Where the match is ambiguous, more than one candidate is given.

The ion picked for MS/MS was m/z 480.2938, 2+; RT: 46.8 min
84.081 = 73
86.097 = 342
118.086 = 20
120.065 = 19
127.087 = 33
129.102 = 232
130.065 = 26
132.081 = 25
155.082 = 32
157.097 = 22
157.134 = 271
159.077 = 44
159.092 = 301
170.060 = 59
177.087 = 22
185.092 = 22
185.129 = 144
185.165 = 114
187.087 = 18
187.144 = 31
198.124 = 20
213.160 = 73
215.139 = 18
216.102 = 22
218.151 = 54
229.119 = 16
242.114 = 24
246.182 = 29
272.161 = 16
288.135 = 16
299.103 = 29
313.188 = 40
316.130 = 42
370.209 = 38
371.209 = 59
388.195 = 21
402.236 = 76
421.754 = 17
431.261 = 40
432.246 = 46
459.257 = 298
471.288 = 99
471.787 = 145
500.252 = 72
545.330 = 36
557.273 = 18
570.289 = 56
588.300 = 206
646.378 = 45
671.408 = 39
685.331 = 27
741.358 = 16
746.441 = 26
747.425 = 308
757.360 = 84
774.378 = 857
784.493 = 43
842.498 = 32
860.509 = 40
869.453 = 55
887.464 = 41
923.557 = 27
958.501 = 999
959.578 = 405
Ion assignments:
y1	118.09
y2	246.18
y4	432.25
y5	545.33
y6	646.38
y7	747.43
y8	860.51
b2	213.16
b8	842.50
b8^2+	421.75
a2	185.17
parent-H2O^2+	471.29
parent	959.58
int. TIG	272.16
immonium K-NH3	84.08
immonium L/I	86.10
Best match: VLTTIGEKV
P(correct): 0.99
PTMs: none
Molecular formula: C43H78N10O14
Monoisotopic mass: 958.5699 Da
Share of listed intensity explained: 26%
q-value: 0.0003
Organism: Homo sapiens
Order taken from the database: G6-E7
Further peaks fit a co-eluting peptide: ALWEGPSKA/2 at m/z 479.76, with b2 185.13, y2 218.15, b3 371.21, y4 402.24, y5 459.26, b4 500.25, b5 557.27, y6 588.30, b7 741.36, y7 774.38, b8 869.45, y8 887.46

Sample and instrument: Sample origin: Homo sapiens. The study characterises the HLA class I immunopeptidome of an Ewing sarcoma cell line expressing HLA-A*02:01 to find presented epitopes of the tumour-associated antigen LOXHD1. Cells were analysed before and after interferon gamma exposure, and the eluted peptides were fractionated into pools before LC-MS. The peptides were analyzed without enzymatic digestion. The mass spectrometer used for acquisition was Orbitrap Fusion.